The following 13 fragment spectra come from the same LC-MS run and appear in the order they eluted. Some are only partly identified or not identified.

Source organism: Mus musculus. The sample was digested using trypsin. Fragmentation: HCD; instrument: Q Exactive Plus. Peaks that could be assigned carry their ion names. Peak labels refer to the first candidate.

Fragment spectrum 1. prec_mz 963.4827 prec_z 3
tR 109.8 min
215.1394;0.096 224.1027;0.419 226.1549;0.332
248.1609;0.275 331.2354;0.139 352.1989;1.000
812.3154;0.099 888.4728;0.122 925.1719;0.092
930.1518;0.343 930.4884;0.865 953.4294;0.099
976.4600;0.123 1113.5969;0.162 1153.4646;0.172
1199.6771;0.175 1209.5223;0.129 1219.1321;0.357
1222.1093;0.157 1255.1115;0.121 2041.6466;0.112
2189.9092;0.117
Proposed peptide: no reliable match

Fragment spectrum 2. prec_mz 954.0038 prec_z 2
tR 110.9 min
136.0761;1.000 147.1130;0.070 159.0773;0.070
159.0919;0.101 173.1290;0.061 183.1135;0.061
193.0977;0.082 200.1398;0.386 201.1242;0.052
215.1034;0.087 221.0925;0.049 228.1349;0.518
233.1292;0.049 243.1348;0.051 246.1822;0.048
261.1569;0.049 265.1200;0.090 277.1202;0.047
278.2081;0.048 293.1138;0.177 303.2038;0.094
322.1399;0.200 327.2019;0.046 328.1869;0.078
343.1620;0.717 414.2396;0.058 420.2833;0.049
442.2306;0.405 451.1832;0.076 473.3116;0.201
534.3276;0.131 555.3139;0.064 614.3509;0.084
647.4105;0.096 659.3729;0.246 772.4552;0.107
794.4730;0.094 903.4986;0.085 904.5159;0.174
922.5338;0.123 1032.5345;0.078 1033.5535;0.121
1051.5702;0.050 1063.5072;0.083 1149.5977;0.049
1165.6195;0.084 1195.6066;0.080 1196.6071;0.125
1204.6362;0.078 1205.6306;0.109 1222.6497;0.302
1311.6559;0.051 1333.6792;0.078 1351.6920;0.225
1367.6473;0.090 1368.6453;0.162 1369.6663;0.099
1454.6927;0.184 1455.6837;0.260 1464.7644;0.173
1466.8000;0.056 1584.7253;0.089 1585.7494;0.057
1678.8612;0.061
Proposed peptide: unassigned
Some peaks fit a peptide that may have been co-isolated: TGYESGDYEMLGEGLGVK [z=2] - 147.1130 y1 | 159.0773 b2 | 246.1822 y2 | 303.2038 y3 | 322.1399 b3 | 451.1832 b4 | 473.3116 y5 | 659.3729 y7 | 772.4552 y8 | 903.4986 y9 | 1032.5345 y10 | 1195.6066 y11 | 1367.6473 y13 | 1454.6927 y14

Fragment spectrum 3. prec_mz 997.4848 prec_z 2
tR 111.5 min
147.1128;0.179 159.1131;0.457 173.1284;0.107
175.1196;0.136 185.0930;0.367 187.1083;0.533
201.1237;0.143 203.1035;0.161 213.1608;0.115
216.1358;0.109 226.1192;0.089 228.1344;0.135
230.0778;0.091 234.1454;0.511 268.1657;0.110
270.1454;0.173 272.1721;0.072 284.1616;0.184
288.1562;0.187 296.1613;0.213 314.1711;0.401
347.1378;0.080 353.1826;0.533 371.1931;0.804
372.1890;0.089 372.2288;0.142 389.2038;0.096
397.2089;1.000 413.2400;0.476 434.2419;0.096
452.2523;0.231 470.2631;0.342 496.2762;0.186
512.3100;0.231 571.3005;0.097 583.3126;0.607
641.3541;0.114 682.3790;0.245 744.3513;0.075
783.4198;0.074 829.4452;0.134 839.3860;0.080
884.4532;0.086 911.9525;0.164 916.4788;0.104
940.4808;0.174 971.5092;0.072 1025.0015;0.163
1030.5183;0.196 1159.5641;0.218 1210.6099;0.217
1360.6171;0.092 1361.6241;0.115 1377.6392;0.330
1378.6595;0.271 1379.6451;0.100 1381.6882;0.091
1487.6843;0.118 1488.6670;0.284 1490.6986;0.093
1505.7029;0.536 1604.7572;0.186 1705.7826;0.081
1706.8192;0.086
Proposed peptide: unidentified

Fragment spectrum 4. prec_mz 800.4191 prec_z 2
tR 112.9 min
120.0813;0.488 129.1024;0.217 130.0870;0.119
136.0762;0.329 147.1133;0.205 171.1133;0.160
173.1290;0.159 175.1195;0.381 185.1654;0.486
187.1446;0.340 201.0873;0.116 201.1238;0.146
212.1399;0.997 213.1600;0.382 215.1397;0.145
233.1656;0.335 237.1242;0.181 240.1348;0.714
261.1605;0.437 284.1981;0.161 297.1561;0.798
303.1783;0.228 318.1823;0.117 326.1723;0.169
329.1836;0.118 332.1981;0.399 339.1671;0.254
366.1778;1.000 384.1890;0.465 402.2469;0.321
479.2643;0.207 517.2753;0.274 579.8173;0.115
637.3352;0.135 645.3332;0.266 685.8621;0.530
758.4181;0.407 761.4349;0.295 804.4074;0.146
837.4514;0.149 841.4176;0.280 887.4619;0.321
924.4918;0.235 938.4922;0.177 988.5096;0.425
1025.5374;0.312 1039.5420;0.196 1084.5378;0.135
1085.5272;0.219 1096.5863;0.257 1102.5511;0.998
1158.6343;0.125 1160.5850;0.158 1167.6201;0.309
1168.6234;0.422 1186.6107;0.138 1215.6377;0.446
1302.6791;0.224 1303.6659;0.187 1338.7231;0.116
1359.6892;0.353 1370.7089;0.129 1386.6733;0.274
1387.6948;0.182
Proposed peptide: unidentified

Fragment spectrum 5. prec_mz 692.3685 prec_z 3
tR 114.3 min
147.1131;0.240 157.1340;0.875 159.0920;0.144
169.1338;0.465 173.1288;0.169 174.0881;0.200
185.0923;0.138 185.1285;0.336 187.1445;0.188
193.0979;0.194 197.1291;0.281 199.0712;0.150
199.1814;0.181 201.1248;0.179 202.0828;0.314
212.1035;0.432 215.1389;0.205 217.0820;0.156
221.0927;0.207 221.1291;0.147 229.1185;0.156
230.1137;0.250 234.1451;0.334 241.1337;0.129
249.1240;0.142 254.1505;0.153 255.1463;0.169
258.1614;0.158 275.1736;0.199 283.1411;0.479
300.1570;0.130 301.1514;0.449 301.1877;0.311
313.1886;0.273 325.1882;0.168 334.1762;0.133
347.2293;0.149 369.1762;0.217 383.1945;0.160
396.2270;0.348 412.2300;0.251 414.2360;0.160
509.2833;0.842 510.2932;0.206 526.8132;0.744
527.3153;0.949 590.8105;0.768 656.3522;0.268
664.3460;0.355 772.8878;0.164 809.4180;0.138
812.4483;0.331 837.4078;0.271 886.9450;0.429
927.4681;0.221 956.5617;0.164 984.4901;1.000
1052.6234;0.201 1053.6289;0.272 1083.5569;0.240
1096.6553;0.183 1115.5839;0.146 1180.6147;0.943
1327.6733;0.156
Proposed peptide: unassigned

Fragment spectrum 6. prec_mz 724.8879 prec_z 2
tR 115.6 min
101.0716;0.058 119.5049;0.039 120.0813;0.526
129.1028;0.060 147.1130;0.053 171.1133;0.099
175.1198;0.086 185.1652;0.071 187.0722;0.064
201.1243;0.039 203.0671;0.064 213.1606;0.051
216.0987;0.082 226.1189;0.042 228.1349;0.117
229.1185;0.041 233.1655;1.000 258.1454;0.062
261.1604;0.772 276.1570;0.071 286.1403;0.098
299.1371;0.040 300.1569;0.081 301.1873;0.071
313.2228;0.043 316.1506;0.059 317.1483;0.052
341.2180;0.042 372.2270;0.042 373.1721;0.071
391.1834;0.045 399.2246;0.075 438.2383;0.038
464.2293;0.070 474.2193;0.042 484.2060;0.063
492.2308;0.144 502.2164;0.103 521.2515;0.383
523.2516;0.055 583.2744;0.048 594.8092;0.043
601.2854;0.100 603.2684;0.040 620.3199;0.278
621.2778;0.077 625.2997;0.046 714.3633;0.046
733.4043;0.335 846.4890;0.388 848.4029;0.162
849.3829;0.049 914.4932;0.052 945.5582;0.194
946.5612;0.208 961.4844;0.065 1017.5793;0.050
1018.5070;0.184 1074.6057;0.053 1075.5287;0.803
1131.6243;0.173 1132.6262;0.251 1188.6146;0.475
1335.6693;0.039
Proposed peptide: no reliable match

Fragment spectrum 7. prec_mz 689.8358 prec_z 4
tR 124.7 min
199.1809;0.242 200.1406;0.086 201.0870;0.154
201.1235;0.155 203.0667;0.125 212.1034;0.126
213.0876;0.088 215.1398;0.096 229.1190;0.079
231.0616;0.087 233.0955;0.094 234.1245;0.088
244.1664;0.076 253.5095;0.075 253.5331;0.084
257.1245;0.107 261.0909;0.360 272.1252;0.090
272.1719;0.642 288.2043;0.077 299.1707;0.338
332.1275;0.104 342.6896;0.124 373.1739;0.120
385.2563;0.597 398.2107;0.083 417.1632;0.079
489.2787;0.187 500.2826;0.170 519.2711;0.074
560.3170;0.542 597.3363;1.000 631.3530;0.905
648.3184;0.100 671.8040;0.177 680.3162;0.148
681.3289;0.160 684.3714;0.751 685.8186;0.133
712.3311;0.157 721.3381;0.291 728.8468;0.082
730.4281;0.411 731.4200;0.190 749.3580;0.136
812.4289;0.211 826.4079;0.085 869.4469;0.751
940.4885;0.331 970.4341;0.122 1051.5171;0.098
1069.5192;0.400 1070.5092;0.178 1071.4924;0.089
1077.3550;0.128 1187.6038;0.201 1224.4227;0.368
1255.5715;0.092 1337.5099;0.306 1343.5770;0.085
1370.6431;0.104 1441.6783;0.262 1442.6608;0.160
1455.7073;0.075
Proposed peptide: unassigned
Some peaks fit a peptide that may have been co-isolated: DDDSNFHMDFIVAASNLR [z=3] - 231.0616 b2 | 288.2043 y2 | 489.2787 y4 | 560.3170 y5 | 631.3530 y6 | 1077.3550 b9 | 1224.4227 b10 | 1337.5099 b11

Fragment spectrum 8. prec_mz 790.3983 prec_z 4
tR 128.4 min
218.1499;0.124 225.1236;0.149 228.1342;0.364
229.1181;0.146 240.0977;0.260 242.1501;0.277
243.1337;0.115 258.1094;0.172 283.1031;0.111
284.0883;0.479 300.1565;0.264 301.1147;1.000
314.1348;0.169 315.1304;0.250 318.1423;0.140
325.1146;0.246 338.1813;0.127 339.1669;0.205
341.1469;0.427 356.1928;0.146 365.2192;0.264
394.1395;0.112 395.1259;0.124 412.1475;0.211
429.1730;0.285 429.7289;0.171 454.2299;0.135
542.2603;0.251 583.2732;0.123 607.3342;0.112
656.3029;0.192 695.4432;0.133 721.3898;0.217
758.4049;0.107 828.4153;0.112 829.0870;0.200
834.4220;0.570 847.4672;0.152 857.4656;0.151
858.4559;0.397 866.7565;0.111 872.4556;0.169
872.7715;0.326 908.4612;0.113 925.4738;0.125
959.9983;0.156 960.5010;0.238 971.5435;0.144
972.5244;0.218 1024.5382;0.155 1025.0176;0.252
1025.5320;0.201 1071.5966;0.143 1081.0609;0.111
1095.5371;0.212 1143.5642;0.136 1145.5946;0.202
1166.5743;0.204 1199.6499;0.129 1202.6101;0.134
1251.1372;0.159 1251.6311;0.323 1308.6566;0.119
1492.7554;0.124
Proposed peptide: none found

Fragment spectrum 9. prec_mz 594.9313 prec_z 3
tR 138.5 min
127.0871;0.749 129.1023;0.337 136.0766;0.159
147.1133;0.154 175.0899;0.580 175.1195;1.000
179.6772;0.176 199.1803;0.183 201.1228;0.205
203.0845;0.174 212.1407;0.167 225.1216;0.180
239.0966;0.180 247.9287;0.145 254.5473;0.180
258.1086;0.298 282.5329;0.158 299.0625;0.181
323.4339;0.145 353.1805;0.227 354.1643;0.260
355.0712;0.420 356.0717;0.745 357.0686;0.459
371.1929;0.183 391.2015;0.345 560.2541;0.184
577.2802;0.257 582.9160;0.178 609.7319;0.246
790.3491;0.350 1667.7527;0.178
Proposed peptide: no peptide assigned

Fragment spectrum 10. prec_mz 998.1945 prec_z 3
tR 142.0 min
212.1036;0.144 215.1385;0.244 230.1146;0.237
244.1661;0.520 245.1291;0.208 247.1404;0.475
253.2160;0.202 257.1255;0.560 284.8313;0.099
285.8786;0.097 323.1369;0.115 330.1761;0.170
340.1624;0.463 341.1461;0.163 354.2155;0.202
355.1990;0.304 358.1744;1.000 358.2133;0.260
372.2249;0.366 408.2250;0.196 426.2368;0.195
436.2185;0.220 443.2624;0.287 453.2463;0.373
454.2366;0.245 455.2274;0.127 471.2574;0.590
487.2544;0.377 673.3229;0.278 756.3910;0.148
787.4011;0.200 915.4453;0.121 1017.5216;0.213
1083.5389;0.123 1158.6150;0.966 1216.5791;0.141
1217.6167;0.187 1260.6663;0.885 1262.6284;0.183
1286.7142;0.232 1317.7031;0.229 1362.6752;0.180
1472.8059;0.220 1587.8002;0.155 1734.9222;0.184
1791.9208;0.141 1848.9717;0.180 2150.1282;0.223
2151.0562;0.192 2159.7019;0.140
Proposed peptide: no reliable match

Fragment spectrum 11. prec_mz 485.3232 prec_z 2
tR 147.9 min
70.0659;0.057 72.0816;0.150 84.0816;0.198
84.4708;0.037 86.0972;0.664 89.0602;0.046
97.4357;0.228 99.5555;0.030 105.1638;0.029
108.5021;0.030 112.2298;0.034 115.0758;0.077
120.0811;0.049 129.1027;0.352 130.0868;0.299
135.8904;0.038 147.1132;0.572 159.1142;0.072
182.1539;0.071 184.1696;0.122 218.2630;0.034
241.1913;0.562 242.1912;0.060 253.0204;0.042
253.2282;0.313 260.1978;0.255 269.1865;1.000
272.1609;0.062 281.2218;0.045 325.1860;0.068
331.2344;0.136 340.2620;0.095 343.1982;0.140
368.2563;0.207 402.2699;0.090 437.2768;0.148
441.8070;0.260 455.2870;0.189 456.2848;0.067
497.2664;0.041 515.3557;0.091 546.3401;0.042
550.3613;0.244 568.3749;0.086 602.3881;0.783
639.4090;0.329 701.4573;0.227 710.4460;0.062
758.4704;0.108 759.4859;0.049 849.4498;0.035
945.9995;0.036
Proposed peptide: unknown

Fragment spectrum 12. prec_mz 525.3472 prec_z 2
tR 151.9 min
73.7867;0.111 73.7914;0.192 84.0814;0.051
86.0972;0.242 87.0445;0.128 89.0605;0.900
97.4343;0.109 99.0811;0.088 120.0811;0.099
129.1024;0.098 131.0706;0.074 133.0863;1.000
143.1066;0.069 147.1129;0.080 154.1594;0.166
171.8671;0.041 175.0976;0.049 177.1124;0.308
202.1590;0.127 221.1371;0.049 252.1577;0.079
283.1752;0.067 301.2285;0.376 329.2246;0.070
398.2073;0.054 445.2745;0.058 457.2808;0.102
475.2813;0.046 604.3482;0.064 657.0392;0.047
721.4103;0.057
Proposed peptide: no peptide assigned

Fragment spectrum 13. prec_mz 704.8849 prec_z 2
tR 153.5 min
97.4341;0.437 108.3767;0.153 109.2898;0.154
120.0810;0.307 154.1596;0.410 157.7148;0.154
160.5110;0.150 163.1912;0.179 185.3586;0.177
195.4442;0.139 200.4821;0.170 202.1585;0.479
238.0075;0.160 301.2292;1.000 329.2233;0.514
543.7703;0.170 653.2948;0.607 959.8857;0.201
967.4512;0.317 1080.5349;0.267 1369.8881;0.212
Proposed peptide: none found